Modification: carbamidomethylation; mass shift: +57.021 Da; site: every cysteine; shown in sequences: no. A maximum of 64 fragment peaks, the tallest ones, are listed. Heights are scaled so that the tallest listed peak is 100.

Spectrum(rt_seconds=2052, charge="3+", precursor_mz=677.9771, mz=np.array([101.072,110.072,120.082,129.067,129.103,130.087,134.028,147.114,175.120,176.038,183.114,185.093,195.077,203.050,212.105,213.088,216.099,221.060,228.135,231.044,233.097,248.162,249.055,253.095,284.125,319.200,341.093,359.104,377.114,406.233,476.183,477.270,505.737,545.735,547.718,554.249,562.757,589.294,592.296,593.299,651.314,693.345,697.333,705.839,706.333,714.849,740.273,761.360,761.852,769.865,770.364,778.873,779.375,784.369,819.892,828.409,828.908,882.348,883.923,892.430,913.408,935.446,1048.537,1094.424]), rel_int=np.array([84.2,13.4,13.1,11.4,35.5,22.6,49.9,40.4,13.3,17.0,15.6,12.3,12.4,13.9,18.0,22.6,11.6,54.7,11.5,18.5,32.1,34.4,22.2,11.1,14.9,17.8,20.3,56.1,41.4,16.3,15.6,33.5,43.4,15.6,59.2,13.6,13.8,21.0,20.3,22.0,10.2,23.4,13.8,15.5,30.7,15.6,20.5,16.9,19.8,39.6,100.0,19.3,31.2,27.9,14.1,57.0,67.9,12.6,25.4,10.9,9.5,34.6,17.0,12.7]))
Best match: CSQ[Deamidated]VQQDHLNQTDASATK
Estimated confidence: near certain
Competing matches: -
Modified residues: deamidation on Q3 | Chemical formula: C80H130N26O34S | Backbone bonds with an ion: 13 of 17 | Precursor neutral mass: 2030.909 Da | Residues the ladder does not order: C1-Q3, Q6-D7, N10-Q11
Explained peaks: {"147.114": "y1+", "248.162": "y2+", "319.200": "y3+", "406.233": "y4+", "477.270": "y5+", "592.296": "y6+", "693.345": "y7+", "935.446": "y9+", "1048.537": "y10+", "593.299": "y11++", "714.849": "y13++", "778.873": "y14++", "828.409": "y15++", "377.114": "b3+", "476.183": "b4+", "129.103": "y1-H2O+", "130.087": "y1-NH3+", "705.839": "y13-H2O++", "706.333": "y13-NH3++", "769.865": "y14-H2O++", "770.364": "y14-NH3++", "819.892": "y15-NH3++", "883.923": "y16-H2O++", "359.104": "b3-H2O+", "228.135": "VQ internal", "253.095": "DH internal", "101.072": "Q immonium", "110.072": "H immonium", "779.375": "y14++ iso1", "828.908": "y15++ iso1"}

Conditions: Source organism: Homo sapiens. Sample details: method: Q Exactive, LC-MS/MS. enzyme=trypsin. Fragmentation used: HCD.